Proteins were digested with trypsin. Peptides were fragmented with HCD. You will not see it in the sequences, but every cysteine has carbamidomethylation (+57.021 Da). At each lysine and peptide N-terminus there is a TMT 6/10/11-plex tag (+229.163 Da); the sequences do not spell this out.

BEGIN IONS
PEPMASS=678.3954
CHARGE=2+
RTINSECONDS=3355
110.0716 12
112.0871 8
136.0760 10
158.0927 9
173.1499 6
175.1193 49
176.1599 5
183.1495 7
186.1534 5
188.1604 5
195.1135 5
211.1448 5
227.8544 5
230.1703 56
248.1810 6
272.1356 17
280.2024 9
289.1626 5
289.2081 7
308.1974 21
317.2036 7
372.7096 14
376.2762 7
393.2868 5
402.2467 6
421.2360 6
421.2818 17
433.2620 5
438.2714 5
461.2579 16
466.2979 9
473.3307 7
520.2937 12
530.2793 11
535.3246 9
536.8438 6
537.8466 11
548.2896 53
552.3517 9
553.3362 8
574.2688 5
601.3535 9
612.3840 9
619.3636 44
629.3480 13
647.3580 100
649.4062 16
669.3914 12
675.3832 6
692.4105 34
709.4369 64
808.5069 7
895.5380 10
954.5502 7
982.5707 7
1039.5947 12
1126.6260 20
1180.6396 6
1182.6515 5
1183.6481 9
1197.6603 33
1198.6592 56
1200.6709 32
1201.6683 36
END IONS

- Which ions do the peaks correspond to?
  112.09 -> imm. R-NH3, 158.09 -> y1-NH3+, 175.12 -> y1+, 183.15 -> internal PI-CO, 195.11 -> internal PP, 211.14 -> internal PI, 230.17 -> intact tag, 272.14 -> y2-NH3+, 289.16 -> y2+, 289.21 -> a1+, 308.20 -> internal PPI, 317.20 -> b1+, 402.25 -> y3+, 421.28 -> internal PPIL, 433.26 -> a3+, 438.27 -> internal PILN, 461.26 -> b3+, 520.29 -> a4+, 530.28 -> b4-H2O+, 535.32 -> internal PPILN, 548.29 -> b4+, 612.38 -> y5+, 619.36 -> a5+, 629.35 -> b5-H2O+, 647.36 -> b5+, 669.39 -> precursor-H2O++, 692.41 -> y6-NH3+, 709.44 -> y6+, 808.51 -> y7+, 895.54 -> y8+, 954.55 -> b8+, 982.57 -> y9+, 1039.59 -> y10+

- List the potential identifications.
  {"SGSSVPPILNR": 0.99}

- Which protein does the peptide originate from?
  V-type proton ATPase subunit a (Vha100-1, Q9XZ10), residues 369 to 379.